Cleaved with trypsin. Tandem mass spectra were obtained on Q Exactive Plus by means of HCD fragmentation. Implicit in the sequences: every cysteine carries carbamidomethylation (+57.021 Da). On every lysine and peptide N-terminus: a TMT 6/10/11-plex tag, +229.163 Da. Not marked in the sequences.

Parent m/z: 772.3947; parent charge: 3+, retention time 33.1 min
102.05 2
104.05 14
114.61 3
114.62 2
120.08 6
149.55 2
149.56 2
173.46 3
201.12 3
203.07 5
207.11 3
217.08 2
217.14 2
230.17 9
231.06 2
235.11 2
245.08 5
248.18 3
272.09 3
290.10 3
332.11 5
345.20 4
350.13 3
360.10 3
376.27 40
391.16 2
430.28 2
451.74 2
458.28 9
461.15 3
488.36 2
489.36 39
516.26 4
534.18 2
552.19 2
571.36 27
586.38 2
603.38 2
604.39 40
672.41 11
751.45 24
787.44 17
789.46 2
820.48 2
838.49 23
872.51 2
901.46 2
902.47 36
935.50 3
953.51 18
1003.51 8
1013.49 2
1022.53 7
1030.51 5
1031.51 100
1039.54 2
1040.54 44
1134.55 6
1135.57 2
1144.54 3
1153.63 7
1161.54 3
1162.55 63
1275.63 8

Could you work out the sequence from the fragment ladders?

Precursor m/z 772.3947, charge 3+, neutral mass 2314.162 Da.

y ions: C-terminus first, starting mass water plus a proton (19.018):
y1 376.27: +357.25 = K(+229.16)
y2 489.36: +113.09 = L/I
y3 604.39: +115.03 = D
y4 751.45: +147.06 = F
y5 838.49: +87.04 = S
y6 953.51: +115.02 = D
y7 1040.54: +87.03 = S
y8 1153.63: +113.09 = L/I
Gap from the last y ion to MH+: 1161.54 = residues left unassigned

Reading from the N-terminal end, the b series starts at a proton (1.007):
b1 345.20: +344.19 = D with the terminal +229.16
b2 458.28: +113.08 = L/I
b3 571.36: +113.08 = L/I
b4 672.41: +101.05 = T
b5 787.44: +115.03 = D
b6 902.47: +115.03 = D
b7 1031.51: +129.04 = E
b8 1162.55: +131.04 = M
b9 1275.63: +113.08 = L/I

Matched to DIITDDEMISDSFDLK, 2314.166 Da calc. Note that the steps do not separate L from I.

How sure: very strong, 99%
Assignments:
- 1031.51: b7
- 1162.55: b8
- 1040.54: y7
- 604.39: y3
- 376.27: y1
- 489.36: y2
- 902.47: b6
- 571.36: b3
- 751.45: y4
- 838.49: y5
- 953.51: y6
- 787.44: b5
- 104.05: immonium M
- 672.41: b4
- 230.17: tag ion
- 458.28: b2
- 1003.51: a7
- 1275.63: b9
- 1022.53: y7-H2O
- 1153.63: y8
- 120.08: immonium F
- 1134.55: a8
- 245.08: int DE
- 332.11: int TDD
- 203.07: int SD
- 345.20: b1
- 290.10: int SDS
- 272.09: int SDS-H2O
- 350.13: int DSF
- 360.10: int DDE
- 201.12: int IS
- 1144.54: b8-H2O
- 207.11: int SF-CO
- 935.50: y6-H2O
- 461.15: int TDDE
- 586.38: y3-H2O
- 820.48: y5-H2O
- 102.05: immonium E
- 217.08: int TD
- 1013.49: b7-H2O
- 231.06: int DD
- 235.11: int SF
- 430.28: a2